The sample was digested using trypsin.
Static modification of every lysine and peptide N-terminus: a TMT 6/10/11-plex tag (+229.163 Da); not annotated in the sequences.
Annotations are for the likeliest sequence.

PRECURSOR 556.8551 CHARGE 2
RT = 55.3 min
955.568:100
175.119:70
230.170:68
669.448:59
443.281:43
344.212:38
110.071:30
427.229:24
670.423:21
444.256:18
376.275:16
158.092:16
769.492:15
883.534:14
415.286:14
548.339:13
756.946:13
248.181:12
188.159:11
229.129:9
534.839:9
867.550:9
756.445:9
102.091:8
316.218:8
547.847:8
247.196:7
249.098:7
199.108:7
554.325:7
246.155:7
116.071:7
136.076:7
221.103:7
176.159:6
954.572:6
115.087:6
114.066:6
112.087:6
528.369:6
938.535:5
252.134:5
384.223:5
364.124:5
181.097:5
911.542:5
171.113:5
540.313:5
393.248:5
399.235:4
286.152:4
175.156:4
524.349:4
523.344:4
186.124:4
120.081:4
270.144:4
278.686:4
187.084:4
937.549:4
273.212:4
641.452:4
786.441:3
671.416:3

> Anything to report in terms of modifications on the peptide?
No, none to report.

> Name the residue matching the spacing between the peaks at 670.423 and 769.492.
Delta = 99.069; match: valine (V) (residue mass 99.068).

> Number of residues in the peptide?
8 residues in total.

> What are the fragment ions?
175.119 (y1 +R) | 246.155 (y2 +A) | 444.256 (y4 +PT) | 670.423 (y6 +IL) | 769.492 (y7 +V) | 344.212 (b1 +N) | 443.281 (b2 +V) | 669.448 (b4 +IL) | 867.550 (b6 +PT) | 158.092 (y1-NH3) | 229.129 (y2-NH3) | 427.229 (y4-NH3) | 540.313 (y5-NH3) | 316.218 (a1) | 415.286 (a2) | 528.369 (a3) | 641.452 (a4) | 547.847 (parent-H2O++) | 548.339 (parent-NH3++) | 171.113 (PT-CO internal) | 181.097 (PT-H2O internal) | 199.108 (PT internal) | 252.134 (PTA-H2O internal) | 270.144 (PTA internal) | 112.087 (imm. R-NH3) | 230.170 (tag ion)

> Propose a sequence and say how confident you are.
1. NVILPTAR: 0.95